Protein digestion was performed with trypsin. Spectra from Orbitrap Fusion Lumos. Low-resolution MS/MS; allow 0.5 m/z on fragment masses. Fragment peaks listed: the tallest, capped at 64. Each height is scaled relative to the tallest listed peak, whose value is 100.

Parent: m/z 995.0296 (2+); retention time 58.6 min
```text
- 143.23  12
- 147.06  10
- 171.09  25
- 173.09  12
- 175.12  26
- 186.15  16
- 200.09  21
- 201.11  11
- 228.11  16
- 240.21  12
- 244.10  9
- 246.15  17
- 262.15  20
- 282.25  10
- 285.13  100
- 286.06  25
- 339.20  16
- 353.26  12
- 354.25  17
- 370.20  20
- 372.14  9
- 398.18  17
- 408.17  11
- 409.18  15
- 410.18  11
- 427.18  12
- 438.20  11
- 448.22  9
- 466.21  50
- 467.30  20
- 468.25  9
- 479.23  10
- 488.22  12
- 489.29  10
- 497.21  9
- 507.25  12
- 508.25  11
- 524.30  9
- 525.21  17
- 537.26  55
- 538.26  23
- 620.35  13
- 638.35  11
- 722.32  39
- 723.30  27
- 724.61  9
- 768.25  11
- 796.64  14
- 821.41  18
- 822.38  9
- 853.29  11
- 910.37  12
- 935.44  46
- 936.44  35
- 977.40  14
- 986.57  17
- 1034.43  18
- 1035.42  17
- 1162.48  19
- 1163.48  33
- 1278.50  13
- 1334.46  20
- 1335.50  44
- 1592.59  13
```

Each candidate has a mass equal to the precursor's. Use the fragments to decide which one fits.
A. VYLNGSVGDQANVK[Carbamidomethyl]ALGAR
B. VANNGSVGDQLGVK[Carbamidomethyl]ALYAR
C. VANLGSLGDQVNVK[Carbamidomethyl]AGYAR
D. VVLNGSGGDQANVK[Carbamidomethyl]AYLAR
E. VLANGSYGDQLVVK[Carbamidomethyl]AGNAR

Best fit: C

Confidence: 90%
Identified fragments:
  285.13 b_3
  537.26 y_5
  466.21 y_4
  935.44 y_8
  722.32 y_6
  175.12 y_1
  171.09 b_2
  538.26 y_5 M+1
  467.30 y_4 M+1
  370.20 a_4
  1162.48 y_10
  821.41 y_7
  1034.43 y_9
  246.15 y_2
  525.21 b_6-NH3
  398.18 b_4
  228.11 y_2-H2O
  409.18 y_3
  796.64 y_15²⁺
  427.18 a_5
  638.35 b_7-NH3
  438.20 b_5-NH3
  724.61 y_13²⁺
  448.22 y_4-H2O
  524.30 b_6-H2O
  822.38 y_7 M+1